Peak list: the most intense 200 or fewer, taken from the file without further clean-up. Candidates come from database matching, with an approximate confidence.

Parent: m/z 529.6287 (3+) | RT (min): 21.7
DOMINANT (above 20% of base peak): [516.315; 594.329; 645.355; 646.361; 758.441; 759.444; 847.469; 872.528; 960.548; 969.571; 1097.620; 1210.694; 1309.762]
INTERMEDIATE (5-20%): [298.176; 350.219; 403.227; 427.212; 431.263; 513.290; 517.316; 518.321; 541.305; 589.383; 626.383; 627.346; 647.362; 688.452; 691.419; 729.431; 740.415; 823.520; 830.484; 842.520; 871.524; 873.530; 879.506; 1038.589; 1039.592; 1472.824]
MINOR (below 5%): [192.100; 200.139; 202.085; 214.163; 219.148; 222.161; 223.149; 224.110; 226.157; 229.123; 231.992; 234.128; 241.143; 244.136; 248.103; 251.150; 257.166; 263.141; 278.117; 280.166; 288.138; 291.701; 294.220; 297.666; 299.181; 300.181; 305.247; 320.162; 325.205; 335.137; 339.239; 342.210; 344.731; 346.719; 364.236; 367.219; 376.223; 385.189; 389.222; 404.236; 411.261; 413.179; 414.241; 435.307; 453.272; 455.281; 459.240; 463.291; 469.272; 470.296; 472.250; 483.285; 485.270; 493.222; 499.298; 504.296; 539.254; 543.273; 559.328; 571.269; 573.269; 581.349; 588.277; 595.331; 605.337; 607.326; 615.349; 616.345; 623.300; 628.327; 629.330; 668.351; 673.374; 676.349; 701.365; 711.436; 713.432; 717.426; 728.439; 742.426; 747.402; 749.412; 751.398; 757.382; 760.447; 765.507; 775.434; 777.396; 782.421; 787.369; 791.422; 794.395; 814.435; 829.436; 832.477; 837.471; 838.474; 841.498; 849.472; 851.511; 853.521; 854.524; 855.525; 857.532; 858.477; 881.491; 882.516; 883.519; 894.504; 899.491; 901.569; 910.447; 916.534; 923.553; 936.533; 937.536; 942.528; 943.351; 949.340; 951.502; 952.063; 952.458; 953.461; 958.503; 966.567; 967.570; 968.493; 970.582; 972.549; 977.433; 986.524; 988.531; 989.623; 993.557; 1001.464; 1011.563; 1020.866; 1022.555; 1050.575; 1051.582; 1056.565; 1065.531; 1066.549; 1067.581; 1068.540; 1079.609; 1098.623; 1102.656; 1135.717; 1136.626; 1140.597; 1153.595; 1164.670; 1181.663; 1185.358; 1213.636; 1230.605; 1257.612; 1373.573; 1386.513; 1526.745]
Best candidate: GGYVLHIGT(-18.01)IYGNLK, probability 85%; else another sequence or form, probability 15%
PTMs: dehydration on T9
Molecular formula: C75H115N19O19
Calculated monoisotopic mass: 1585.8617 Da
Precursor mass error: +1.6 ppm
Explained intensity: 25%
Backbone bonds with an ion: 9 of 14
Protein's organism: Mus musculus
Observed mass: 1585.864 Da
Order not shown by the fragments: G8-I10, N13-K15
Annotated peaks: 431.263 is y4, 594.329 is y5, 297.666 is y5 2+, 847.469 is y8, 960.548 is y9, 1097.620 is y10, 1210.694 is y11, 1309.762 is y12, 1472.824 is y13, 278.117 is b3, 740.415 is b7, 993.557 is b10, 1213.636 is b12, 607.326 is b12 2+, 414.241 is y4-NH3, 942.528 is y9-H2O, 1079.609 is y10-H2O, 472.250 is b5-H2O, 320.162 is int. GYV, 335.137 is int. YGN, 350.219 is int. VLH, 364.236 is int. LHI, 376.223 is int. YVL, 595.331 is y5 iso1, 1098.623 is y10 iso1

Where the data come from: Source organism: Mus musculus. Camk2a+ excitatory neurons in mice were labelled in vivo with a cell-type-specific BONCAT tool (mutant PheRS expressed under Camk2a-Cre), brain regions were dissected, and labelled nascent proteins were enriched and analysed by LC-MS. These runs compare cortex from a BONCAT transgenic mouse with a wild-type background control to identify labelled neuronal proteins. Experimental condition: extract: BONCAT-labelled protein enrichment (DBCO beads). enzyme=trypsin. Recorded on timsTOF Pro.